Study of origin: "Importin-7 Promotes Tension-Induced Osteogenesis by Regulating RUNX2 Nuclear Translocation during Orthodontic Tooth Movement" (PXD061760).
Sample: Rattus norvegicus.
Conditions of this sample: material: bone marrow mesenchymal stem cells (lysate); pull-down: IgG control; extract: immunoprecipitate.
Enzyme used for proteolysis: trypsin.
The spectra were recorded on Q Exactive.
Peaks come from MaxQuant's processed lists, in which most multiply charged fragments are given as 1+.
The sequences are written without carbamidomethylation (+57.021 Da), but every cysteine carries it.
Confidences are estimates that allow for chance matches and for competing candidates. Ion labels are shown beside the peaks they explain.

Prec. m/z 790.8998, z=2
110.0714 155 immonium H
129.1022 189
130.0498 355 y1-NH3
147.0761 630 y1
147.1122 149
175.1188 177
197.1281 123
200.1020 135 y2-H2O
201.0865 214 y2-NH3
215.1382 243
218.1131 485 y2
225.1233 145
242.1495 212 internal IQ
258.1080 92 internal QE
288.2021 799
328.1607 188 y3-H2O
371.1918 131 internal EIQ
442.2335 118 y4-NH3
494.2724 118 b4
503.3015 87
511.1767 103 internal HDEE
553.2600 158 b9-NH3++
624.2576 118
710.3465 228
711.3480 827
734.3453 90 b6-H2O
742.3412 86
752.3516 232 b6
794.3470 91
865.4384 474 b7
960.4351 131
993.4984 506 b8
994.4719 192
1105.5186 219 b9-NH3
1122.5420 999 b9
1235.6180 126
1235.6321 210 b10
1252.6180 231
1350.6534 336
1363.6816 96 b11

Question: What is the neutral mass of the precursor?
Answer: First m/z − 1.00728, then × 2: 1579.785 Da.

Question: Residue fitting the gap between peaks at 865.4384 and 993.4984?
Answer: With a residue mass of 128.0586, glutamine (Q) matches the gap of 128.0600.

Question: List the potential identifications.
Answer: {"KLHDEEIQELQAQ": 0.99}

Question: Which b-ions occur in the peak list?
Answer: b4, b6, b7, b8, b9, b10 and b11.